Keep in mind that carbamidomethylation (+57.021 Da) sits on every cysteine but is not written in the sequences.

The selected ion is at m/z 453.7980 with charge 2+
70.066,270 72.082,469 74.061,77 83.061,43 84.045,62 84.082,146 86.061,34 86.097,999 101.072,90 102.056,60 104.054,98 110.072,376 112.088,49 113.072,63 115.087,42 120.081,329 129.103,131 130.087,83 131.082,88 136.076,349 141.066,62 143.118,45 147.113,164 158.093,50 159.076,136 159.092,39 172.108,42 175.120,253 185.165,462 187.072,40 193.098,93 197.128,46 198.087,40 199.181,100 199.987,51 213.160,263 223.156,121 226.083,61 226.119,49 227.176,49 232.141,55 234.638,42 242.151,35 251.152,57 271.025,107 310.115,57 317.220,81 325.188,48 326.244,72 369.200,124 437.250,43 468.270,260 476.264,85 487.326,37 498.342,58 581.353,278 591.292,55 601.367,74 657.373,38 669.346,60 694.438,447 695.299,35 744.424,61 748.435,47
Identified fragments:
72.082 V immonium
86.097 L/I immonium
110.072 H immonium
112.088 R-NH3 immonium
158.093 y1-NH3
175.120 y1
185.165 a2
199.181 internal LI-CO
213.160 b2
227.176 internal LI
232.141 y2
234.638 y4^2
326.244 b3
369.200 y3
468.270 y4
581.353 y5
694.438 y6
Top hit: LVLIVHGR
Estimated confidence: 99%
Elemental formula: C42H75N13O9 | Precursor error: +0.4 ppm | Bond coverage: 6 of 7 | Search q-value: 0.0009 | Protein: Major membrane protein I (mmpI2, A0ABY3YUV1) | Position in protein: 134-141 | Organism: Streptomyces rimosus | Stretches of unproven order: L1-V2

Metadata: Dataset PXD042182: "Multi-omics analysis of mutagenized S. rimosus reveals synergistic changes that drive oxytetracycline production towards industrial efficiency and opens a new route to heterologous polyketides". Species sampled: Streptomyces rimosus subsp. rimosus. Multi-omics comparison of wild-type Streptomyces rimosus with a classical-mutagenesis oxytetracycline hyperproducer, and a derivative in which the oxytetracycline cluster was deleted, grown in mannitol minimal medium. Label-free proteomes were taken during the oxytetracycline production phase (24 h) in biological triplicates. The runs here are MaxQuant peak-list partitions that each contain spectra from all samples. Experimental condition: material: cells. Protein cleavage by trypsin. Spectra were acquired on Q Exactive HF. Fragments with a clear isotope pattern were recalculated as singly charged ions.